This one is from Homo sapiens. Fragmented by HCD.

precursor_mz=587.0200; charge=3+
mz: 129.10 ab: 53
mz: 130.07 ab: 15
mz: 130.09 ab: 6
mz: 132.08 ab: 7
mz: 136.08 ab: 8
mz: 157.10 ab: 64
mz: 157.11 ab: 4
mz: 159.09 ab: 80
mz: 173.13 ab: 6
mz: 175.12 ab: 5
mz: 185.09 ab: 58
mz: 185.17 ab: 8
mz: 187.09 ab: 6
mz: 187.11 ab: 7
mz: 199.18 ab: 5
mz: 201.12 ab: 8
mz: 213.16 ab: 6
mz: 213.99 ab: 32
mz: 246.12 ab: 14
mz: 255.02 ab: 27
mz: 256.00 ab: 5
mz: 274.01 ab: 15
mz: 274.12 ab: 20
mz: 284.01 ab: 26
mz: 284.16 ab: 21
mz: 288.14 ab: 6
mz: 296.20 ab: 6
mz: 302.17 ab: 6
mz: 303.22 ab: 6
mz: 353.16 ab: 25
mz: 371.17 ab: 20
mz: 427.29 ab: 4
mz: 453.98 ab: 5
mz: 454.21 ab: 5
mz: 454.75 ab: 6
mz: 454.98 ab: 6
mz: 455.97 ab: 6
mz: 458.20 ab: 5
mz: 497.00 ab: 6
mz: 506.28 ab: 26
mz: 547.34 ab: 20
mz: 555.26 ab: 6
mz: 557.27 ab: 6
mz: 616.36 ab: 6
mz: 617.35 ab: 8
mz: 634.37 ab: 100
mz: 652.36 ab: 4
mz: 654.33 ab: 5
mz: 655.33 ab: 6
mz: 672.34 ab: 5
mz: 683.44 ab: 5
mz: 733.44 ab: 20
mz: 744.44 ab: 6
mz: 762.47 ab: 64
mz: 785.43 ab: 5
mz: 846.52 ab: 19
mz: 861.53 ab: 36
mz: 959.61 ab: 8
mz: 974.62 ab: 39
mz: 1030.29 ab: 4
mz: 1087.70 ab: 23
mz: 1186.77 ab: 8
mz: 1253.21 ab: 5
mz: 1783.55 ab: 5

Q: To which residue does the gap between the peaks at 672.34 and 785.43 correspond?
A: The spacing of 113.09 matches leucine or isoleucine (L/I), whose residue mass is 113.08.

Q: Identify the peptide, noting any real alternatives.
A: PSWTTVILVKSMLRK
Confidence: very likely, 90%

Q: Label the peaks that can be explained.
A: 129.10: y1-H2O+; 130.09: y1-NH3+; 157.10: a2+; 159.09: imm. W; 173.13: internal TV-CO; 185.09: b2+; 185.17: internal VI-CO; 201.12: internal TV; 213.16: internal VI; 246.12: internal SW-CO; 274.12: internal SW; 284.16: internal TTV-H2O; 288.14: internal WT; 302.17: internal TTV; 303.22: y2+; 353.16: b3-H2O+; 371.17: b3+; 427.29: internal TVIL; 454.21: b4-H2O+; 547.34: y4+; 555.26: b5-H2O+; 616.36: y5-H2O+; 634.37: y5+; 654.33: b6-H2O+; 672.34: b6+; 762.47: y6+; 785.43: b7+; 861.53: y7+; 974.62: y8+; 1087.70: y9+; 1186.77: y10+